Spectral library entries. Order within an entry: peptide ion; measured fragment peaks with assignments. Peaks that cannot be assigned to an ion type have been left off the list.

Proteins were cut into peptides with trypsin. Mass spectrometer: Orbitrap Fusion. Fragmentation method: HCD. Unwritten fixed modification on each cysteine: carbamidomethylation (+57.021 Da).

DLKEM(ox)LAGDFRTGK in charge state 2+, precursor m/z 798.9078
129.102 76 y(1)-H2O
201.123 15 a(2)
242.186 4 LK internal
305.181 8 y(3)
339.202 6 b(3)-H2O
357.213 9 b(3)
461.282 6 y(4)
468.244 12 b(4)-H2O
486.255 24 b(4)
569.291 8 b(5)-CH4SO
608.351 73 y(5)
620.802 9 y(11)^2
633.290 11 b(5)
652.850 16 y(12)-CH4SO^2
675.846 5 y(12)-H2O^2
682.376 6 b(6)-CH4SO
684.849 43 y(12)^2
709.393 15 y(13)-CH4SO^2
718.379 4 a(6)
723.374 7 y(6)
725.854 6 b(13)^2
732.384 5 y(13)-H2O^2
741.391 29 y(13)^2
746.377 13 b(6)
753.410 5 b(7)-CH4SO
766.905 100 prec-CH4SO^2
780.398 46 y(7)
789.900 14 prec-H2O^2
790.396 20 prec-NH3^2
817.412 6 b(7)
851.435 52 y(8)
925.462 5 b(9)-CH4SO
964.519 34 y(9)
989.458 18 b(9)
1047.556 25 y(10)-CH4SO
1111.554 23 y(10)
1176.598 25 y(11)-CH4SO
1222.589 4 y(11)-H2O
1240.597 35 y(11)
Chance of being right: 0.99